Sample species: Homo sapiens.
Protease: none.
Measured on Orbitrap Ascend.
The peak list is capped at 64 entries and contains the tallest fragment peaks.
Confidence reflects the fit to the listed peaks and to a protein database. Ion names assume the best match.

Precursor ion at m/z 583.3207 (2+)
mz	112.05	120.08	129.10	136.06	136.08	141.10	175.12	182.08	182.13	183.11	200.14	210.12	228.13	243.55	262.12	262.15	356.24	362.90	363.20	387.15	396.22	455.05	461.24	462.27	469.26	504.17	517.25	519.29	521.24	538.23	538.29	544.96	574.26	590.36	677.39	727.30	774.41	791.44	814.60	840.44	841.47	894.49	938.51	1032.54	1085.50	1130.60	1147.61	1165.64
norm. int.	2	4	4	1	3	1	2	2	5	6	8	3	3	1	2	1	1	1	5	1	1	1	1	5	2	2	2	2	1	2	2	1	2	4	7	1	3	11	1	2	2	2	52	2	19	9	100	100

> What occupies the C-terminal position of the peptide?
The residue is arginine (R).

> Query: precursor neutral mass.
It comes to 1164.627 Da, via (m/z − 1.00728) × 2.

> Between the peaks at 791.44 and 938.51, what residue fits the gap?
Peak-to-peak difference 147.07; matches phenylalanine (F), residue mass 147.07.

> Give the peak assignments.
120.08 [immonium F]; 175.12 [y1+]; 200.14 [a2+]; 210.12 [b2-H2O+]; 228.13 [b2+]; 262.15 [y2+]; 363.20 [y3+]; 396.22 [y7++]; 461.24 [y8-NH3++]; 462.27 [y4+]; 519.29 [y9++]; 590.36 [y5+]; 677.39 [y6+]; 774.41 [y7-NH3+]; 791.44 [y7+]; 938.51 [y8+]; 1165.64 [precursor+]

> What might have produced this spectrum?
1) QVFNSKVTSR: confident

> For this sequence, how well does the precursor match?
From the calculated m/z, 583.3198, an error of +1.5 ppm follows.

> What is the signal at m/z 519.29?
That's y9++ at m/z 519.29, in other words the last 9 residues (VFNSKVTSR), charge 2+.

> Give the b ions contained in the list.
b2.

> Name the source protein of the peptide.
Protein DOP1A (DOP1A, Q5JWR5), residues 2405 to 2414.